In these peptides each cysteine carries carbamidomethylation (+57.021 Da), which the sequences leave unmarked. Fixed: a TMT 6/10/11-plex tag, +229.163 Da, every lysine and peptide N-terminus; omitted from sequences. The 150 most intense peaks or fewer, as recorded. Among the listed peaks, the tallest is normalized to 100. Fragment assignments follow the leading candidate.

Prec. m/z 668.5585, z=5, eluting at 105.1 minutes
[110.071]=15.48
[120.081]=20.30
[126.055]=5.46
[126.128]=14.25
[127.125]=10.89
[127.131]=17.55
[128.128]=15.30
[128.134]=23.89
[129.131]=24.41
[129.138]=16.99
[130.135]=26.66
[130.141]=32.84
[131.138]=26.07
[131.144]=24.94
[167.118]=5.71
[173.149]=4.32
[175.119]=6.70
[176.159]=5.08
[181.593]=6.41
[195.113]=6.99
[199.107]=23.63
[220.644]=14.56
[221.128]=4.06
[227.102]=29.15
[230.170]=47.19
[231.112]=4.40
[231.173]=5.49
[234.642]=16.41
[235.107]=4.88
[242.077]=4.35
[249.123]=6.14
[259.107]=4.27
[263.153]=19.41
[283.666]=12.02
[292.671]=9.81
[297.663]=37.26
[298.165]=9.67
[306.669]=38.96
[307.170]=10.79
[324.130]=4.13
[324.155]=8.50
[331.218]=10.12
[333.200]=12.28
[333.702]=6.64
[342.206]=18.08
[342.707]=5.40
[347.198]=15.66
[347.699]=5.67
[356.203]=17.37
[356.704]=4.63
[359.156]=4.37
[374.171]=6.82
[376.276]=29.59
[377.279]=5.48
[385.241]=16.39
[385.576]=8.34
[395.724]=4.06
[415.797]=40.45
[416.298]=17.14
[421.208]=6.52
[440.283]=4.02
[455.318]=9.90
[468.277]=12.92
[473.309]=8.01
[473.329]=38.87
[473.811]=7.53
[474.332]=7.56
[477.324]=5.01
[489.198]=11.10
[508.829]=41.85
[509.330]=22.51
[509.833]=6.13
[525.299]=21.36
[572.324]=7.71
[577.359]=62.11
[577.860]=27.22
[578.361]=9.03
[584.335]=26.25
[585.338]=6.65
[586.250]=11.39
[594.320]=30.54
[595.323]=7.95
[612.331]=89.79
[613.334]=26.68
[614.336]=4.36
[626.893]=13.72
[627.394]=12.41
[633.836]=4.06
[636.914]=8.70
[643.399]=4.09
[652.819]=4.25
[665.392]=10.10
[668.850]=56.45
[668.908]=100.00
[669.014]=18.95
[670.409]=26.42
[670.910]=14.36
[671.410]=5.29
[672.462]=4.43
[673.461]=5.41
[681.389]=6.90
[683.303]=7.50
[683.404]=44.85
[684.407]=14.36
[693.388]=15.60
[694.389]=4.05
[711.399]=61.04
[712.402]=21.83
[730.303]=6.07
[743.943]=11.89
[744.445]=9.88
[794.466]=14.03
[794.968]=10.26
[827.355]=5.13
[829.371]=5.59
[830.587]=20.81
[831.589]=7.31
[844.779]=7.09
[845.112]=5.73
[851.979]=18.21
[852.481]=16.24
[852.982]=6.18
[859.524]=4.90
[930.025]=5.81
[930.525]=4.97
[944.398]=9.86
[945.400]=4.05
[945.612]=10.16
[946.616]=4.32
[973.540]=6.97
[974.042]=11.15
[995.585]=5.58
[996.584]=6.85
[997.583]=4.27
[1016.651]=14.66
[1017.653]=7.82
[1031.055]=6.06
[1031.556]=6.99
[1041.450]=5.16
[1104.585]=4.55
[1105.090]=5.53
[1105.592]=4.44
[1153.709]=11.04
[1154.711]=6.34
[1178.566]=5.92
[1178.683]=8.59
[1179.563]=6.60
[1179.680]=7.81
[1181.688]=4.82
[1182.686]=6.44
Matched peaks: 110.07 immonium H, 120.08 immonium F, 126.13 reporter, 127.13 reporter, 127.13 reporter, 128.13 reporter, 128.13 reporter, 129.13 reporter, 129.14 reporter, 130.14 reporter, 130.14 reporter, 131.14 reporter, 131.14 reporter, 167.12 internal-PP-CO, 195.11 internal-PP, 199.11 internal-PE-CO, 221.13 internal-TF-CO, 227.10 internal-PE, 230.17 tag ion, 231.11 internal-TF-H2O, 231.17 tag ion isotope, 234.64 b(2)++, 235.11 internal-FS, 249.12 internal-TF, 263.15 b(3)++, 297.66 b(4)-H2O++, 298.17 b(4)-H2O++ isotope, 306.67 b(4)++, 307.17 b(4)++ isotope, 324.13 internal-HAD, 324.16 internal-PPE, 331.22 b(1), 347.20 b(5)-H2O++, 347.70 b(5)-H2O++ isotope, 356.20 b(5)++, 356.70 b(5)++ isotope, 359.16 internal-DSGV, 374.17 internal-PEF, 376.28 y(1), 377.28 y(1) isotope, 385.24 y(6)+++, 385.58 y(6)+++ isotope, 395.72 b(6)-H2O++, 415.80 y(3)++, 416.30 y(3)++ isotope, 421.21 internal-PPPE, 440.28 a(2), 455.32 y(2)-H2O, 468.28 b(2), 473.31 y(4)++, 473.33 y(2), 473.81 y(4)++ isotope, 474.33 y(2) isotope, 489.20 internal-PEFD, 508.83 y(5)++, 509.33 y(5)++ isotope, 509.83 y(5)++ 2nd isotope, 525.30 b(3), 577.36 y(6)++, 577.86 y(6)++ isotope, 578.36 y(6)++ 2nd isotope, 584.34 a(4), 585.34 a(4) isotope, 586.25 internal-PPEFD, 594.32 b(4)-H2O, 595.32 b(4)-H2O isotope, 612.33 b(4), 613.33 b(4) isotope, 614.34 b(4) 2nd isotope, 626.89 y(7)++, 627.39 y(7)++ isotope, 670.41 y(8)++, 670.91 y(8)++ isotope, 671.41 y(8)++ 2nd isotope, 681.39 internal-HADK, 683.30 internal-PPPEFD, 683.40 a(5), 684.41 a(5) isotope, 693.39 b(5)-H2O, 694.39 b(5)-H2O isotope, 711.40 b(5), 712.40 b(5) isotope, 743.94 y(9)++, 744.45 y(9)++ isotope, 794.47 y(10)++, 794.97 y(10)++ isotope, 830.59 y(3), 831.59 y(3) isotope, 851.98 y(11)++, 852.48 y(11)++ isotope, 852.98 y(11)++ 2nd isotope, 930.03 y(13)++, 930.53 y(13)++ isotope, 945.61 y(4), 946.62 y(4) isotope, 973.54 y(14)++, 974.04 y(14)++ isotope, 1016.65 y(5), 1017.65 y(5) isotope, 1031.06 y(15)++, 1031.56 y(15)++ isotope, 1104.59 y(16)++, 1105.09 y(16)++ isotope, 1105.59 y(16)++ 2nd isotope, 1153.71 y(6), 1154.71 y(6) isotope
Peptide candidates:
1. THGSVPPPEFDSGVDTFSVHADKPK (confidence 0.99)
Modified residues: only the fixed ones | Chemical formula: C142[13C]12H235N34[15N]3O45 | Precursor mass error: +0.3 ppm | Intensity explained: 79% | Measured neutral mass: 3337.756 Da | Order taken from the database: P6-E9, G13-V14

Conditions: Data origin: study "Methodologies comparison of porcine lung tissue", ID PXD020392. In terms of species, the sample is from Sus scrofa domesticus. Proteolytic enzyme: trypsin. The mass spectrometer used was Orbitrap Fusion Lumos, with HCD as the fragmentation method.